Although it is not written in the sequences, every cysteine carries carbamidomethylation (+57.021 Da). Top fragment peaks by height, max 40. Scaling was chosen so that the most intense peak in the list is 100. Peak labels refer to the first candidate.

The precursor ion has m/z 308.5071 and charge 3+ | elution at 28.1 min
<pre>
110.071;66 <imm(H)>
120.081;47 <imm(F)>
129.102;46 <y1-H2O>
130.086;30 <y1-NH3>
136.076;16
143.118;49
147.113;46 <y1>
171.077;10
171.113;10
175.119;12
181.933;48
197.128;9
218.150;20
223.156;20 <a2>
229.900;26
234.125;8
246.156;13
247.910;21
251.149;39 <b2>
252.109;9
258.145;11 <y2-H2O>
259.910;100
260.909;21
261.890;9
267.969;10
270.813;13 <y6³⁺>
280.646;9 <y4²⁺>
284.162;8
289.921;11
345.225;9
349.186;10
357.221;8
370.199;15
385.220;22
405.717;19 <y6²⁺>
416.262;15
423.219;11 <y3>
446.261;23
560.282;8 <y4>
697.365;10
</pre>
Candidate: LHLHFEK
Match probability: 0.99
PTMs: none
Formula: C44H66N12O10
Calculated monoisotopic mass: 922.5025 Da
Error: -3.3 ppm
Explained intensity: 41%
Bonds covered: 5 of 6
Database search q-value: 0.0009
Protein match: Seizure protein 6 homolog (SEZ6, Q53EL9)
Position in protein: 455-461
Protein's organism: Homo sapiens
Observed mass: 922.499 Da
Residues whose order the peaks leave open: F5-E6

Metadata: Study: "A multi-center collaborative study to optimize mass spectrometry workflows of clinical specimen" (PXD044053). In terms of species, the sample is from Homo sapiens. Enzyme: trypsin. Precursors were fragmented using HCD.